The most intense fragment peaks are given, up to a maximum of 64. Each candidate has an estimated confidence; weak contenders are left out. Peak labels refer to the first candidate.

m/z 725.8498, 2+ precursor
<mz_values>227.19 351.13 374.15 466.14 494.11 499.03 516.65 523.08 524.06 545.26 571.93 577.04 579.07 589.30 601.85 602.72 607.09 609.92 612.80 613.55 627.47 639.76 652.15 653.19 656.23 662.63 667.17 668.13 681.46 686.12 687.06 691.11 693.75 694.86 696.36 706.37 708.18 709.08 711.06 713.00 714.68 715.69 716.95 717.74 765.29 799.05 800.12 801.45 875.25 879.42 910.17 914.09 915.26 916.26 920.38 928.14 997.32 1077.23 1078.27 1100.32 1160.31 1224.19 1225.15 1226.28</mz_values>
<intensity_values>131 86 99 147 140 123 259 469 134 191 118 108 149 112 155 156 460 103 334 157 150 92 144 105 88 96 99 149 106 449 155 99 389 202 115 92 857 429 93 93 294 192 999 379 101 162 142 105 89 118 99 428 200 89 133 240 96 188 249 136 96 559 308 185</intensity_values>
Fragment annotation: 351.13 (y_3 +GM[Oxidation]K), 466.14 (y_4 +D), 523.08 (y_5 +G), 686.12 (y_6 +Y), 799.05 (y_7 +L), 914.09 (y_8 +D), 1077.23 (y_9 +Y), 1224.19 (y_10 +F), 612.80 (y_10^2), 374.15 (b_3 +LLF), 652.15 (b_5 +YD), 765.29 (b_6 +L), 928.14 (b_7 +Y), 1100.32 (b_9 +GD), 910.17 (b_7-18), 716.95 (precursor-18^2), 524.06 (y_5+i), 687.06 (y_6+i), 915.26 (y_8+i), 1225.15 (y_10+i)
Possible peptides: {"LLFYDLYGDGM[Oxidation]K": 0.99}
Modifications: oxidation on M11 | Formula: C68H99N13O20S | Theoretical neutral mass: 1449.6850 Da | Intensity explained: 41% | Bond coverage: 8 of 11 | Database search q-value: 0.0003 | Protein match: Lysine--tRNA ligase (KP509_03G004900, A0A8T2V0N3) | Order taken from the database: G10-K12

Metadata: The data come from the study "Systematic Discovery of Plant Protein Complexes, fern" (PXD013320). Species of origin: Ceratopteris richardii. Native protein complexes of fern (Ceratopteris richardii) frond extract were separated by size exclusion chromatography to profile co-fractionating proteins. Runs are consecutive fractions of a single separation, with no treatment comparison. Experimental condition: run type: fraction series; material: frond extract; extract: native extract, size exclusion chromatography. Protease: trypsin. Acquired on Orbitrap Fusion. Low-resolution MS/MS; allow 0.5 m/z on fragment masses.